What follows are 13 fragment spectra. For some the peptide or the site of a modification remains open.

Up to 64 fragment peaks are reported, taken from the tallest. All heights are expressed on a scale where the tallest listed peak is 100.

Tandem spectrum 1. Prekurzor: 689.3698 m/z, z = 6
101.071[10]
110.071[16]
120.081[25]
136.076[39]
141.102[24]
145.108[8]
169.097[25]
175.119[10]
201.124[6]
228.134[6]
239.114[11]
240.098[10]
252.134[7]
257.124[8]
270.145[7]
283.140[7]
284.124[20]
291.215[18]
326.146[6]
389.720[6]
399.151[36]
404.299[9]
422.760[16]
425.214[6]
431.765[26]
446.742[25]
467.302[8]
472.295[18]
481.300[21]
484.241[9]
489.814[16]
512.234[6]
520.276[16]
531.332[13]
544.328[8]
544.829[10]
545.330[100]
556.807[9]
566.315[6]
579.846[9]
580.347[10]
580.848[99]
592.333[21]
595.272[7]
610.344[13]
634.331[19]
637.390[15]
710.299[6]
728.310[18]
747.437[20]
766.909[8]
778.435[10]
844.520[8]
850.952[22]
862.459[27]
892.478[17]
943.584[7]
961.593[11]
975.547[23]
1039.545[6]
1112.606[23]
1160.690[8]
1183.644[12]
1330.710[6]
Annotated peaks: y1 +R 175.119; y7 747.437; y8 +D 862.459; y9 +L 975.547; y10 +H 1112.606; y10++ 556.807; y11 +A 1183.644; y12 +F 1330.710; y14++ +TT 766.909; y16++ +PA 850.952; b6++ 431.765; b7 +V 961.593; b7++ 481.300; b8++ +Q 545.330; b9 +A 1160.690; b9++ 580.848; b10++ +I 637.390; b3-NH3 544.328; b6-H2O 844.520; b6-H2O++ 422.760; b7-H2O 943.584; b7-H2O++ 472.295; PA-CO internal 141.102; PA internal 169.097; SI internal 201.124; VQ internal 228.134; PAT-H2O internal 252.134; PAT internal 270.145; PAD internal 284.124; PADD internal 399.151; PADDL internal 512.234; Q immonium 101.071; H immonium 110.071; F immonium 120.081; Y immonium 136.076; cleaved tag 145.108
Shortlist:
#1 (itraq4)-K(itraq4)GSITSVQAIYVPADDLTDPAPATTFAHLDATTVLSR: good
Error: -0.7 ppm | Measured neutral mass: 4130.175 Da | Order not shown by the fragments: K1-S6, Y11-A21, P22-A23, A31-S36

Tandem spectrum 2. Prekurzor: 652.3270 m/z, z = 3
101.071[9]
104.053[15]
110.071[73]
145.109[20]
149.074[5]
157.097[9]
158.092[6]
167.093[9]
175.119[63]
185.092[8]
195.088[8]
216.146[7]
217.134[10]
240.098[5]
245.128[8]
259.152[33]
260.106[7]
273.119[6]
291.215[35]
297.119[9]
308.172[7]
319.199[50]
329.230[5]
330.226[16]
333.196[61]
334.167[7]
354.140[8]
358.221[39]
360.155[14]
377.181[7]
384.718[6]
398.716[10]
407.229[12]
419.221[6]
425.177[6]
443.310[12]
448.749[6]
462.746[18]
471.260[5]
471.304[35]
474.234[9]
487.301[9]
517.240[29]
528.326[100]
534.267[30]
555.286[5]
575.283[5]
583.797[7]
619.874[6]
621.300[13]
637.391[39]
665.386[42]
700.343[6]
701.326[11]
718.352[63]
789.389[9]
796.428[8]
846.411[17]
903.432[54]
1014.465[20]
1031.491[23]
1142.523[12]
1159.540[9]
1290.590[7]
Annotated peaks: y1 +R 175.119; y4 +PFD 534.267; y5 +S 621.300; y6 +P 718.352; y7 +A 789.389; y8 +G 846.411; y9 +G 903.432; y10 +Q 1031.491; y11 +Q 1159.540; y12 +M 1290.590; b1 +(itraq4)-N 259.152; b2 +V 358.221; b3 +L 471.304; b4 +G 528.326; b5 +H 665.386; b5++ 333.196; b6 +M 796.428; b6++ 398.716; b7++ +Q 462.746; b9++ +QG 555.286; b10++ +G 583.797; y1-NH3 158.092; y2-NH3 273.119; y4-NH3 517.240; y6-H2O 700.343; y6-NH3 701.326; y10-NH3 1014.465; y11-NH3 1142.523; b10-NH3++ 575.283; a2 330.226; a3 443.310; a5 637.391; PS-CO internal 157.097; GH-CO internal 167.093; PS internal 185.092; GH internal 195.088; PF-CO internal 217.134; PF internal 245.128; MQ internal 260.106; LGH internal 308.172; PFD internal 360.155; Q immonium 101.071; M immonium 104.053; H immonium 110.071; cleaved tag 145.109
Shortlist:
#1 (itraq4)-NVLGHMQQGGAPSPFDR: firm
Error: -0.5 ppm | Measured neutral mass: 1953.959 Da | Order not shown by the fragments: P14-D16

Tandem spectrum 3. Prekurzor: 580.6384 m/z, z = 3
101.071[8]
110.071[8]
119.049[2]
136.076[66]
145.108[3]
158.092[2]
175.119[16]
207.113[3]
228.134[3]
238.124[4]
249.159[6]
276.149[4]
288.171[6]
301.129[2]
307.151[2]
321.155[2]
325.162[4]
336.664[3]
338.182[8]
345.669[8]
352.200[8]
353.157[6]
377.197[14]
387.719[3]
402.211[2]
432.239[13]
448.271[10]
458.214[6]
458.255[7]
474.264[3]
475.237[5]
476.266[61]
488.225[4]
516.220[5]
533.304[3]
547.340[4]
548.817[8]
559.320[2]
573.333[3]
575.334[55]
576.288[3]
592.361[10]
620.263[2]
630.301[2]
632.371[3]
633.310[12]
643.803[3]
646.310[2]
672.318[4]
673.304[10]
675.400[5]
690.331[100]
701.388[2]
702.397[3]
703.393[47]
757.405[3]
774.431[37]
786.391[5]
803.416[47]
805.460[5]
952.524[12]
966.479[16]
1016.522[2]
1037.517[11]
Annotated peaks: y1 +R 175.119; y2 +Y 338.182; y3 +H 475.237; y3++ 238.124; y4 +T 576.288; y5 +G 633.310; y6 +G 690.331; y6++ 345.669; y7 +I 803.416; y7++ 402.211; y8 +Y 966.479; y9 +A 1037.517; b1 +(itraq4)-M 276.149; b2 +T 377.197; b3 +V 476.266; b4 +V 575.334; b5 +Q 703.393; b6 +A 774.431; y1-NH3 158.092; y2-NH3 321.155; y3-NH3 458.214; y6-H2O 672.318; y6-NH3 673.304; y6-H2O++ 336.664; y7-NH3 786.391; b3-H2O 458.255; b6-NH3 757.405; a3 448.271; a4 547.340; a5 675.400; VQ internal 228.134; HY internal 301.129; GGTH internal 353.157; Q immonium 101.071; H immonium 110.071; Y immonium 136.076; cleaved tag 145.108
Shortlist:
#1 (itraq4)-MTVVQAYIGGTHYR: firm
Error: -0.7 ppm | Measured neutral mass: 1738.893 Da | Order not shown by the fragments: none

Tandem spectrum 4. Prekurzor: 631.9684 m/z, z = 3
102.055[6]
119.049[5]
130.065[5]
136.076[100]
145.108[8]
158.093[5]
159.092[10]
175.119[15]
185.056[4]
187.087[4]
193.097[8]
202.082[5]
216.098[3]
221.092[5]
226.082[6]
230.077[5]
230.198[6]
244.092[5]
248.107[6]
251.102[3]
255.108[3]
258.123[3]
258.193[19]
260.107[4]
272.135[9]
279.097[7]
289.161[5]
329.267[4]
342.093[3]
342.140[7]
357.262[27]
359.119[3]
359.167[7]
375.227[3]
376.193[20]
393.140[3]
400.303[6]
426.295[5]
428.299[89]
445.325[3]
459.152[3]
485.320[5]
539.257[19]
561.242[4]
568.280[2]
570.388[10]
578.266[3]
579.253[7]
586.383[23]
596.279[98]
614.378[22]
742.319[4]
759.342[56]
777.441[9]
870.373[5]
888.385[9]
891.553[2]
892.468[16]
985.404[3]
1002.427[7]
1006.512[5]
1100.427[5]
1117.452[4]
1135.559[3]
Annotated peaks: y1 +R 175.119; y2 +N 289.161; y3 +S 376.193; y4 +Y 539.257; y5 +G 596.279; y6 +Y 759.342; y7 +E 888.385; y8 +N 1002.427; y9 +D 1117.452; b1 +(itraq4)-L 258.193; b2 +V 357.262; b3 +A 428.299; b4 +W 614.378; b5 +Y 777.441; b6 +D 892.468; b7 +N 1006.512; b8 +E 1135.559; y1-NH3 158.093; y2-NH3 272.135; y3-NH3 359.167; y5-H2O 578.266; y5-NH3 579.253; y6-NH3 742.319; y7-H2O 870.373; y8-NH3 985.404; y9-NH3 1100.427; a1 230.198; a2 329.267; a3 400.303; a4 586.383; YG-CO internal 193.097; SN internal 202.082; NE-CO internal 216.098; YG internal 221.092; NE-H2O internal 226.082; DN internal 230.077; NE internal 244.092; YS internal 251.102; AW internal 258.123; YD internal 279.097; DNE internal 359.119; YDN internal 393.140; E immonium 102.055; Y immonium 136.076; W immonium 159.092; cleaved tag 145.108
Shortlist:
#1 (itraq4)-LVAWYDNEYGYSNR: firm
Error: +1.0 ppm | Measured neutral mass: 1892.883 Da | Order not shown by the fragments: none

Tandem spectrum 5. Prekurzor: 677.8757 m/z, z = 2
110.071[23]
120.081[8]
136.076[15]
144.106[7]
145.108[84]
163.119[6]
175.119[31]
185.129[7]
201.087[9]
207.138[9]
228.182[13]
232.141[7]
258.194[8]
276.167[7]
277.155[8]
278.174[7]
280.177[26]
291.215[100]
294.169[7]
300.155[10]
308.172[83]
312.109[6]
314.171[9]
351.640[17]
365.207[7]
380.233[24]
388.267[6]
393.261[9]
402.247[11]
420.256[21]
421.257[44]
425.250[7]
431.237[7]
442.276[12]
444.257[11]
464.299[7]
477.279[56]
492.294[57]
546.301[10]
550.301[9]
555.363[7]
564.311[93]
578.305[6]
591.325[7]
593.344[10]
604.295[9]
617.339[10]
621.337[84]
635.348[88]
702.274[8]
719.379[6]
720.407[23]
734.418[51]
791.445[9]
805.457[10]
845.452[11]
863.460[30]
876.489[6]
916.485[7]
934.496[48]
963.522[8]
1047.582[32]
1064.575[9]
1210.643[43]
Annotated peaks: y1 +K(itraq4) 291.215; y2 +E 420.256; y3 +G 477.279; y4 +S 564.311; y5 +A 635.348; y6 +V 734.418; y7 +E 863.460; y8 +A 934.496; y9 +L 1047.582; b1 +(itraq4)-Y 308.172; b2 +L 421.257; b3 +A 492.294; b4 +E 621.337; b5 +V 720.407; b6 +A 791.445; y2-H2O 402.247; y4-H2O 546.301; y5-H2O 617.339; y7-H2O 845.452; y8-H2O 916.485; a1 280.177; a2 393.261; a3 464.299; a4 593.344; LA internal 185.129; AE internal 201.087; AEV internal 300.155; LAE internal 314.171; Y immonium 136.076; cleaved tag 145.108
Shortlist:
#1 (itraq4)-YLAEVASGEK(itraq4): firm
Error: -1.1 ppm | Measured neutral mass: 1353.737 Da | Order not shown by the fragments: none

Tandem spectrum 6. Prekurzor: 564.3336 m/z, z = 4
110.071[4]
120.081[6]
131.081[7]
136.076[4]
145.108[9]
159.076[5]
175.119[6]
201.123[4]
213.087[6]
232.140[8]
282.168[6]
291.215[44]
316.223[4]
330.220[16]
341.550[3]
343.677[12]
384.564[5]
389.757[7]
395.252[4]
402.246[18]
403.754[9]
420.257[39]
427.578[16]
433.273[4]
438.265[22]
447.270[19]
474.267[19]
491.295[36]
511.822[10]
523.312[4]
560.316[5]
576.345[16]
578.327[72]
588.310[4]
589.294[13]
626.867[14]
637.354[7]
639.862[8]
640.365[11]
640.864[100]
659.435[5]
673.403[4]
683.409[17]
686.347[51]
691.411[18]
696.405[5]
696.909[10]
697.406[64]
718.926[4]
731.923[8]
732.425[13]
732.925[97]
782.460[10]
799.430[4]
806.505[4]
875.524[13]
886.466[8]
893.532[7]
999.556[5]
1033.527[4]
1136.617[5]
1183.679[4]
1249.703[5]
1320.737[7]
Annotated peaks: y1 +K(itraq4) 291.215; y2 +E 420.257; y3 +A 491.295; y4 +S 578.327; y5 +L 691.411; b1 +(itraq4)-H 282.168; b2 +L 395.252; b3 +Q 523.312; b4 +N 637.354; b6++ +LK(itraq4) 511.822; b6+++ 341.550; b7++ +E 576.345; b7+++ 384.564; b8++ +E 640.864; b8+++ 427.578; b9++ +I 697.406; b10++ +A 732.925; b11++ +V 782.460; y2-H2O 402.246; y3-NH3 474.267; y4-H2O 560.316; y5-H2O 673.403; b5-H2O 732.425; SA-CO internal 131.081; SA internal 159.076; LS internal 201.123; H immonium 110.071; cleaved tag 145.108
Shortlist:
#1 (itraq4)-HLQNLK(itraq4)EEIAVLSAEK(itraq4): firm
Error: -0.2 ppm | Measured neutral mass: 2253.305 Da | Order not shown by the fragments: L5-K6

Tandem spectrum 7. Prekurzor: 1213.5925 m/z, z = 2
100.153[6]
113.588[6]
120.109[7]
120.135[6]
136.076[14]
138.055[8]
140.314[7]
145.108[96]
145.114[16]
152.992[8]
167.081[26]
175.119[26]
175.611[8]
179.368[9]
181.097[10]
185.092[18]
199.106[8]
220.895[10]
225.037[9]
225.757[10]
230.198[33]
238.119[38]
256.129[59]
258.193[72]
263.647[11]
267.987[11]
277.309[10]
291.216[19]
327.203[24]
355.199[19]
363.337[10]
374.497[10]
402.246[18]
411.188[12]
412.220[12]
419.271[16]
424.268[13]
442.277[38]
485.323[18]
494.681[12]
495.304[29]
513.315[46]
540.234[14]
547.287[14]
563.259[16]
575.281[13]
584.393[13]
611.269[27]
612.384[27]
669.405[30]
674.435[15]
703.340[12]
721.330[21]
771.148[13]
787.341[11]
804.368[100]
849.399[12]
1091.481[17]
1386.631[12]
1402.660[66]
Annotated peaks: y1 +R 175.119; y4 +MQE 563.259; y6 +GT 721.330; b1 +(itraq4)-I 258.193; b3 +PS 442.277; b4 +A 513.315; b5 +V 612.384; b6 +G 669.405; y7-CH4SO 804.368; y10-CH4SO 1091.481; y13-CH4SO 1402.660; b3-H2O 424.268; b4-H2O 495.304; a1 230.198; a4 485.323; a5 584.393; PSA-H2O internal 238.119; PSA internal 256.129; PSAV internal 355.199; PSAVG internal 412.220; PSAVGY internal 575.281; Y immonium 136.076; cleaved tag 145.108
Shortlist:
#1 (itraq4)-IPSAVGYQPTLATDM(ox)GTMQER: good
Error: -1.4 ppm | Measured neutral mass: 2425.170 Da | Order not shown by the fragments: P2-S3, Y7-M15, G16-T17, M18-E20

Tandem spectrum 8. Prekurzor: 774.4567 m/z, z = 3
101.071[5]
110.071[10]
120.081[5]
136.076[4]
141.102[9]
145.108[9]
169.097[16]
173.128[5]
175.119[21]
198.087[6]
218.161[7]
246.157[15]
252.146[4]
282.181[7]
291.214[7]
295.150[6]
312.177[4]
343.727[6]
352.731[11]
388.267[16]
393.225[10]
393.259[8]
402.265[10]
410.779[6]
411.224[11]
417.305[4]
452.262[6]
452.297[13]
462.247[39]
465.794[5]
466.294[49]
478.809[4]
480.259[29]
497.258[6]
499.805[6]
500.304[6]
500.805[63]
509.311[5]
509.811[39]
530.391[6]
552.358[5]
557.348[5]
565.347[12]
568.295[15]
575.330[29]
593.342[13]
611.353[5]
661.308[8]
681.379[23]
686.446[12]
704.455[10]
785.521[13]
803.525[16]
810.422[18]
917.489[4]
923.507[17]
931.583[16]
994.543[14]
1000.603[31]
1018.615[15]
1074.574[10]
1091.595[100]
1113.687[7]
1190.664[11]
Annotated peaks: y1 +R 175.119; y2 +H 312.177; y4 +NA 497.258; y5 +A 568.295; y6 +I 681.379; y7 +E 810.422; y8 +L 923.507; y9 +A 994.543; y10 +P 1091.595; y11 +V 1190.664; b1 +(itraq4)-K(itraq4) 417.305; b2 +I 530.391; b4 +SS 704.455; b4++ 352.731; b5 +V 803.525; b5++ 402.265; b6 +Q 931.583; b6++ 466.294; b7 +S 1018.615; b7++ 509.811; y2-NH3 295.150; y10-NH3 1074.574; b4-H2O 686.446; b4-H2O++ 343.727; b5-H2O++ 393.259; b7-H2O 1000.603; b7-H2O++ 500.805; b8-H2O 1113.687; b8-H2O++ 557.348; PA-CO internal 141.102; PA internal 169.097; PAL internal 282.181; PALE internal 411.224; Q immonium 101.071; H immonium 110.071; cleaved tag 145.108
Shortlist:
#1 (itraq4)-K(itraq4)ISSVQSIVPALEIANAHR: firm
Error: +0.5 ppm | Measured neutral mass: 2320.348 Da | Order not shown by the fragments: N16-A17

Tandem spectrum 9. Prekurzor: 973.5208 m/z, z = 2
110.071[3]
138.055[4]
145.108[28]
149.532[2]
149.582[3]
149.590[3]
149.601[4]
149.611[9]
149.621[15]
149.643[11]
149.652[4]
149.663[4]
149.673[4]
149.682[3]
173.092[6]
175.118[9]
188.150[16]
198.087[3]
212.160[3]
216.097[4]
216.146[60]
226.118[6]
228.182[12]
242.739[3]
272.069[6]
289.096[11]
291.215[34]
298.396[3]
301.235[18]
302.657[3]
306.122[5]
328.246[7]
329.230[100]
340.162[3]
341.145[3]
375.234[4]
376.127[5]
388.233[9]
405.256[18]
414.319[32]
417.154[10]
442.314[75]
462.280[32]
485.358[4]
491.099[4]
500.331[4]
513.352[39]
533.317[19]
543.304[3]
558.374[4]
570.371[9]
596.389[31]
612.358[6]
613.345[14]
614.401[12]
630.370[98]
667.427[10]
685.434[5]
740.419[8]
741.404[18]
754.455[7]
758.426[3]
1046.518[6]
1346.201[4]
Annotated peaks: y1 +K(itraq4) 291.215; y2 +N 405.256; y3 +G 462.280; y4 +A 533.317; y5 +P 630.370; y6 +Q 758.426; y8 +C(cam)Q 1046.518; b1 +(itraq4)-A 216.146; b2 +L 329.230; b3 +L 442.314; b4 +A 513.352; b5 +T 614.401; b6 +A 685.434; y2-NH3 388.233; y5-NH3 613.345; y6-NH3 741.404; b5-H2O 596.389; b6-H2O 667.427; b7-H2O 754.455; a1 188.150; a2 301.235; a3 414.319; a4 485.358; AT internal 173.092; SQ-H2O internal 198.087; SQ internal 216.097; QP internal 226.118; QC(cam) internal 289.096; PAGN internal 340.162; SQC(cam) internal 376.127; QC(cam)Q internal 417.154; cleaved tag 145.108
Shortlist:
#1 (itraq4)-ALLATASQC(cam)QQPAGNK(itraq4): firm
Error: -1.2 ppm | Measured neutral mass: 1945.027 Da | Order not shown by the fragments: S7-Q8, C9-Q10

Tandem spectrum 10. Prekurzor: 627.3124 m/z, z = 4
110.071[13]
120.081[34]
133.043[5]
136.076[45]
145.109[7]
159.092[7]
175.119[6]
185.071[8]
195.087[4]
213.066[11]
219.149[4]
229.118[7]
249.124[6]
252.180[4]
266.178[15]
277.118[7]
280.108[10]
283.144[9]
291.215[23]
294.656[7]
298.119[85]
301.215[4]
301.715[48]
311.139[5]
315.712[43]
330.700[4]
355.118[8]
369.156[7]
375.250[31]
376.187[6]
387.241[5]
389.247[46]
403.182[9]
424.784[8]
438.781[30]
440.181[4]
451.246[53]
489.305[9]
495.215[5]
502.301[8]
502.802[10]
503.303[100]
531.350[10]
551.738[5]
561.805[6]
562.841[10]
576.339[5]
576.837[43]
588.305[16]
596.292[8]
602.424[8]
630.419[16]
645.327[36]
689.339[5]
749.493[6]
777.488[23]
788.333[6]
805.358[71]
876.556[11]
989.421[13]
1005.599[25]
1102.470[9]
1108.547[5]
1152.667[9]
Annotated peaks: y1 +R 175.119; y4 +SIQ 503.303; b8++ 596.292; b9++ +W 689.339; y17-H2O++ 1108.547; W immonium 159.092; cleaved tag 145.109
Shortlist:
#1 (itraq4)-QSK(itraq4)DDEAEWQELQQSIQR: tentative
Measured neutral mass: 2505.220 Da

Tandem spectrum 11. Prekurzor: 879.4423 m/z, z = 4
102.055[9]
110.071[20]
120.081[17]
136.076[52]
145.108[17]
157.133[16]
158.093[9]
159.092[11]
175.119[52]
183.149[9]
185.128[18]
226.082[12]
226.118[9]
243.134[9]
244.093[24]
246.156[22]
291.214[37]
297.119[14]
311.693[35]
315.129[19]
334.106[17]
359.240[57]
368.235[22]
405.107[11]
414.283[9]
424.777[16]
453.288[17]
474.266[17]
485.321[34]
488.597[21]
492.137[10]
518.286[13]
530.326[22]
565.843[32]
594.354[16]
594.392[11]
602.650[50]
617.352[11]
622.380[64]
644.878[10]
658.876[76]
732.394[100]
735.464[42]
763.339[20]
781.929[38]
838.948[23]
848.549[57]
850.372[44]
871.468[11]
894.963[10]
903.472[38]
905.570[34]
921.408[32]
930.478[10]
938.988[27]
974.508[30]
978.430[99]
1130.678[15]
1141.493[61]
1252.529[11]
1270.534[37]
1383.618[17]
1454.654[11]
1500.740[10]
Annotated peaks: y1 +R 175.119; y2 +A 246.156; y3 +I 359.240; y4 +D 474.266; y6 +C(cam)E 763.339; y7 +S 850.372; y8 +A 921.408; y9 +G 978.430; y10 +Y 1141.493; y11 +E 1270.534; y12 +L 1383.618; y13 +A 1454.654; b3 +(itraq4)-VLG 414.283; b4 +A 485.321; b5 +H 622.380; b5++ 311.693; b6 +I 735.464; b6++ 368.235; b7 +L 848.549; b7++ 424.777; b8 +G 905.570; b8++ 453.288; b10++ +PG 530.326; b11 +A 1130.678; b11++ 565.843; b12++ +G 594.354; b13++ +E 658.876; b14++ +M(ox) 732.394; b15++ +V 781.929; b16++ +N 838.948; b17++ +E 903.472; b18++ +A 938.988; b19++ +A 974.508; y1-NH3 158.093; y11-H2O 1252.529; b17-NH3++ 894.963; b18-NH3++ 930.478; AL-CO internal 157.133; AL internal 185.128; NE-H2O internal 226.082; PGA internal 226.118; LE internal 243.134; NE internal 244.093; NEA-H2O internal 297.119; NEA internal 315.129; GEM(ox) internal 334.106; C(cam)ED internal 405.107; SC(cam)ED internal 492.137; E immonium 102.055; H immonium 110.071; Y immonium 136.076; cleaved tag 145.108
Shortlist:
#1 (itraq4)-VLGAHILGPGAGEM(ox)VNEAALALEYGASC(cam)EDIAR: firm
Error: +1.3 ppm | Measured neutral mass: 3513.740 Da | Order not shown by the fragments: V1-G3, P9-G10, C28-E29

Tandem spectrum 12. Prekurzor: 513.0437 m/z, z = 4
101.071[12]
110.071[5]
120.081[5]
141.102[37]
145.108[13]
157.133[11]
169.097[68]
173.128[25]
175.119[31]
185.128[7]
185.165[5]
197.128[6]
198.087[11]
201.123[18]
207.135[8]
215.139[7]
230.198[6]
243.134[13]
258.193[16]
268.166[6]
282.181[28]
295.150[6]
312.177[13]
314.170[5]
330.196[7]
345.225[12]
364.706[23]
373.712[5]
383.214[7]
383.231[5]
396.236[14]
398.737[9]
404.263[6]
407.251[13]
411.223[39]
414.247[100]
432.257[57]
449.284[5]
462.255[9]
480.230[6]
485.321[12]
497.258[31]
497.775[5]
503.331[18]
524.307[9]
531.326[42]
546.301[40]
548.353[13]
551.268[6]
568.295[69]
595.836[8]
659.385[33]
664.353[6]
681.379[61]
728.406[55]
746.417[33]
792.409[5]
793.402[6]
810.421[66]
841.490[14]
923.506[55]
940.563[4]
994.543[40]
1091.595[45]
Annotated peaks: y1 +R 175.119; y2 +H 312.177; y3 +A 383.214; y4 +N 497.258; y5 +A 568.295; y6 +I 681.379; y7 +E 810.421; y8 +L 923.506; y8++ 462.255; y9 +A 994.543; y9++ 497.775; y10 +P 1091.595; y10++ 546.301; y11++ +V 595.836; b1 +(itraq4)-I 258.193; b2 +S 345.225; b3 +S 432.257; b4 +V 531.326; b5 +Q 659.385; b6 +S 746.417; y2-NH3 295.150; y4-NH3 480.230; y5-NH3 551.268; y6-NH3 664.353; y7-H2O 792.409; y7-NH3 793.402; b3-H2O 414.247; b6-H2O 728.406; b7-H2O 841.490; b8-H2O 940.563; a1 230.198; a3 404.263; a4 503.331; PA-CO internal 141.102; AL-CO internal 157.133; PA internal 169.097; SI-CO internal 173.128; AL internal 185.128; VP internal 197.128; SI internal 201.123; LE-CO internal 215.139; LE internal 243.134; VPA internal 268.166; PAL internal 282.181; ALE internal 314.170; PALE internal 411.223; PALEI internal 524.307; Q immonium 101.071; H immonium 110.071; cleaved tag 145.108
Shortlist:
#1 (itraq4)-ISSVQSIVPALEIANAHR: firm
Error: -2.1 ppm | Measured neutral mass: 2048.146 Da | Order not shown by the fragments: none

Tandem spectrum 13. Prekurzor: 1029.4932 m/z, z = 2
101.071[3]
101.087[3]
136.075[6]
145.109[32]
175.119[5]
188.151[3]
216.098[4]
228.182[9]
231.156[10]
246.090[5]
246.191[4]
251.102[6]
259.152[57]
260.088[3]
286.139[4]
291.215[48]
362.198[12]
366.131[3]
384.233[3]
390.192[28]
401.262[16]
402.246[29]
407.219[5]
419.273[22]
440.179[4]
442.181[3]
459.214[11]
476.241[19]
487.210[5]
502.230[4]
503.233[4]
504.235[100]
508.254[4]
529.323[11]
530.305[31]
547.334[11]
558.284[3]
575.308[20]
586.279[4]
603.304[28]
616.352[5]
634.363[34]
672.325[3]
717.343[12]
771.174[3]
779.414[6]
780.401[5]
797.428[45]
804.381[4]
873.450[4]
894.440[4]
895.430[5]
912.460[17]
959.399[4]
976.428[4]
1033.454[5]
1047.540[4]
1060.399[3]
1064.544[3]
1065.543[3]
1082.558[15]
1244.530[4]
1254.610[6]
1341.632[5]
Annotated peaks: y1 +K(itraq4) 291.215; y2 +Q 419.273; y3 +Q 547.334; y4 +S 634.363; y5 +Y 797.428; y6 +D 912.460; y8 +GI 1082.558; y10 +GD 1254.610; y11 +S 1341.632; b1 +(itraq4)-N 259.152; b2 +M 390.192; b3 +N 504.235; b4 +V 603.304; b5 +N 717.343; b6 +S 804.381; b8 +GD 976.428; b9 +G 1033.454; y2-H2O 401.262; y2-NH3 402.246; y3-H2O 529.323; y3-NH3 530.305; y4-H2O 616.352; y5-H2O 779.414; y5-NH3 780.401; y6-H2O 894.440; y6-NH3 895.430; y8-H2O 1064.544; y8-NH3 1065.543; b3-NH3 487.210; b4-NH3 586.279; b8-NH3 959.399; b11-NH3 1244.530; a1 231.156; a2 362.198; a3 476.241; a4 575.308; SQ internal 216.098; MN internal 246.090; YS internal 251.102; SGD internal 260.088; DGI internal 286.139; DYS internal 366.131; Q immonium 101.071; Y immonium 136.075; cleaved tag 145.109
Shortlist:
#1 (itraq4)-NMNVNSGDGIDYSQQK(itraq4): firm
Error: -0.4 ppm | Measured neutral mass: 2056.972 Da | Order not shown by the fragments: G7-D8

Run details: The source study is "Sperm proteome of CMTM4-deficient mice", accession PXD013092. Material from Mus musculus was analysed. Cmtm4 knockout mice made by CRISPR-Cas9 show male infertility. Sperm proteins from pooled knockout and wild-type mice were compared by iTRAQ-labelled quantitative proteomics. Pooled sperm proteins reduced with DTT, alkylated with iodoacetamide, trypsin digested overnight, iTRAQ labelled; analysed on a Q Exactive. Enzyme: trypsin. The instrument used was Q Exactive.